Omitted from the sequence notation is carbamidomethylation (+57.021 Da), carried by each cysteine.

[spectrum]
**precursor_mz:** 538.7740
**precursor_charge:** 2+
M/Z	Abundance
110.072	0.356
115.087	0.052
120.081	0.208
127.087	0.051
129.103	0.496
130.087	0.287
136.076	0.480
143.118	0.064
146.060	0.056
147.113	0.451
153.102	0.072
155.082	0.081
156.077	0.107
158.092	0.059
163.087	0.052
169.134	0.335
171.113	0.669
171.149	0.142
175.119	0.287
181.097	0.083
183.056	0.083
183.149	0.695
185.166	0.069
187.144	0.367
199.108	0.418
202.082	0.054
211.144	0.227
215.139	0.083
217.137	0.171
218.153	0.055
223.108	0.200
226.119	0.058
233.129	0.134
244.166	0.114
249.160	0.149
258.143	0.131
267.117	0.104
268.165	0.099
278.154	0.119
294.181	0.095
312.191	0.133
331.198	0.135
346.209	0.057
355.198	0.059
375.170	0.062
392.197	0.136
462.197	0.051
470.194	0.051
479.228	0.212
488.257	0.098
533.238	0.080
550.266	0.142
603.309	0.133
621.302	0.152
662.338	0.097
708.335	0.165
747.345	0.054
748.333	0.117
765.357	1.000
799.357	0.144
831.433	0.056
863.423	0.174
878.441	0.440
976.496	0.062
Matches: {"TPLGSAASNMK": "99%"}
Mods: none
Formula: C44H77N13O16S
Calculated mass: 1075.5332 Da
Precursor error: +0.2 ppm
Cleavages seen: 9 of 10
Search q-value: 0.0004
Order not fixed by the main ion series: T1-P2
Fragment annotation: y1 +K at 147.113, y2 +M at 278.154, y3 +N at 392.197, y4 +S at 479.228, y5 +A at 550.266, y6 +A at 621.302, y7 +S at 708.335, y8 +G at 765.357, y9 +L at 878.441, b2 +TP at 199.108, b3 +L at 312.191, y1-H2O at 129.103, y1-NH3 at 130.087, y3-NH3 at 375.170, y5-NH3 at 533.238, y8-H2O at 747.345, y8-NH3 at 748.333, b2-H2O at 181.097, b3-H2O at 294.181, a2 at 171.113, PL-CO internal at 183.149, SN internal at 202.082, PL internal at 211.144, LGS internal at 258.143, PLG internal at 268.165, PLGS internal at 355.198

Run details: The study covers Spodoptera frugiperda and Trichoplusia ni. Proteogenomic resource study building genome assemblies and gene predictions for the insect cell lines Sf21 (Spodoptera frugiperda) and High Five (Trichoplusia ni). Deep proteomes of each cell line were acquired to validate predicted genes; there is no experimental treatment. Sample conditions: strain: Sf21; material: cells; extract: tryptic peptides, high pH reversed-phase prefractionated; method: MaxQuant Andromeda peak list, HCD FTMS. The proteins were cleaved with trypsin. Processing: isotope clusters collapsed and converted to charge 1; other peaks left as measured.